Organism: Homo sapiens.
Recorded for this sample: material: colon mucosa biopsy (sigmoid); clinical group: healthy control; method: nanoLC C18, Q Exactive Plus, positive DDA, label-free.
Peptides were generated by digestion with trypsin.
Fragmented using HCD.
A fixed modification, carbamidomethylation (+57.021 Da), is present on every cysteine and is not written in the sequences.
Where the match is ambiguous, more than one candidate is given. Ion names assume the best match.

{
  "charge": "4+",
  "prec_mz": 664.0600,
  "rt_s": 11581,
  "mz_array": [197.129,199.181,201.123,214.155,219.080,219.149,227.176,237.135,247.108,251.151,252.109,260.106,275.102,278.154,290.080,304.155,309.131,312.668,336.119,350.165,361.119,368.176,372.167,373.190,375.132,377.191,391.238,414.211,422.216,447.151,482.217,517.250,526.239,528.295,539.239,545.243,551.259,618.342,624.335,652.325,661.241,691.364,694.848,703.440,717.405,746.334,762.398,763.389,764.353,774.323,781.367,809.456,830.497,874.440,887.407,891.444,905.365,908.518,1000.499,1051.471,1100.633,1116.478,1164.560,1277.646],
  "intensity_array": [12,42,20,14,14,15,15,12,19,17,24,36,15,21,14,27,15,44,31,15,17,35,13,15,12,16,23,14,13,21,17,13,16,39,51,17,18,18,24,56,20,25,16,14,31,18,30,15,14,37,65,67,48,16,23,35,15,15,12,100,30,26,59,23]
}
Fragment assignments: 278.154 = y2+ +MK; 391.238 = y3+ +L; 528.295 = y4+ +H; 691.364 = y5+ +Y; 762.398 = y6+ +A; 891.444 = y7+ +E; 1051.471 = y8+ +C; 526.239 = y8++; 1164.560 = y9+ +I; 1277.646 = y10+ +L; 551.259 = y13+++ +DMQ; 368.176 = b3+ +MVH; 482.217 = b4+ +N; 539.239 = b5+ +G; 652.325 = b6+ +I; 781.367 = b7+ +E; 1116.478 = b10+ +YGD; 373.190 = y6-NH3++; 350.165 = b3-H2O+; 199.181 = int(LI-CO); 227.176 = int(LI); 237.135 = int(VH); 251.151 = int(HL); 252.109 = int(HN); 260.106 = int(MQ); 290.080 = int(CE); 309.131 = int(HNG); 336.119 = int(YGD); 361.119 = int(CEA); 372.167 = int(AYH); 375.132 = int(DMQ); 422.216 = int(HNGI)
Best match: MVHNGIEYGDMQLICEAYHLMK with an M+1 precursor
Reliability: good, 90%
Alternatives: n/a
PTMs: only the fixed ones
Molecular formula: C115H178N30O34S4
Calculated mass: 2651.2005 Da
Explained intensity: 57%
Taxon: Homo sapiens
Neutral mass: 2652.211 Da (M+1 peak)
Residues whose order the peaks leave open: M1-H3, Y8-G9, M11-Q12, M21-K22